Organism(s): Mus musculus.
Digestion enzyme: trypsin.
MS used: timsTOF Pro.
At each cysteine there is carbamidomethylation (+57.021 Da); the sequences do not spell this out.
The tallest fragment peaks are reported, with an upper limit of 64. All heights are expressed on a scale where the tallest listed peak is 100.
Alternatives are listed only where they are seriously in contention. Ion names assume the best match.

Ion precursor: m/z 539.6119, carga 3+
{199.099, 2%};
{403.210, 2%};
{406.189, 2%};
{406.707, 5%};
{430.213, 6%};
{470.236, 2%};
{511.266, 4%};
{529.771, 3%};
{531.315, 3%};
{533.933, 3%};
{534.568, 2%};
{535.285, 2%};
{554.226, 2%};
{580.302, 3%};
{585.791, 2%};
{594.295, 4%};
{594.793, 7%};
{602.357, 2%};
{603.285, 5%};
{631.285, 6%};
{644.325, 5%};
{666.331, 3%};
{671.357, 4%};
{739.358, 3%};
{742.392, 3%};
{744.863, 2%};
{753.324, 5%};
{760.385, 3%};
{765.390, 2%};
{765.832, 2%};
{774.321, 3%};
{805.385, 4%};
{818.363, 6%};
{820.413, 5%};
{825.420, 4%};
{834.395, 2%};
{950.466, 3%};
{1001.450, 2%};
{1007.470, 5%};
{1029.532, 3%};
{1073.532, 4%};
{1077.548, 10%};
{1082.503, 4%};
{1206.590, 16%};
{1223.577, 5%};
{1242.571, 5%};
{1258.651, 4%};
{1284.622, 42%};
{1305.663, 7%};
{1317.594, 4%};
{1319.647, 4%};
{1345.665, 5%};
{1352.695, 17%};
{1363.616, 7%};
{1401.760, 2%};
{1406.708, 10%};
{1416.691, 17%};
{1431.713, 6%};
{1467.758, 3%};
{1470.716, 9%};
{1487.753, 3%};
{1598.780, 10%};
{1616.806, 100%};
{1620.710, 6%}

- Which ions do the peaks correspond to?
  820.413,y7
1077.548,y9 +KE
1206.590,y10 +E
1305.663,y11 +V
1406.708,y12 +T
1470.716,b13
594.793,y10-H2O^2
644.325,y11-H2O^2
1487.753,y13-H2O
533.933,precursor-NH3^3
1616.806,precursor

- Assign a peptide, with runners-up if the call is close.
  {"(-17.03)-QVTVEKETDRDVSK": "near certain, 99%"}

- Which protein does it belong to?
  480-kDa ankyrinG (Ank3, W6PPR4), residues 3199 to 3212.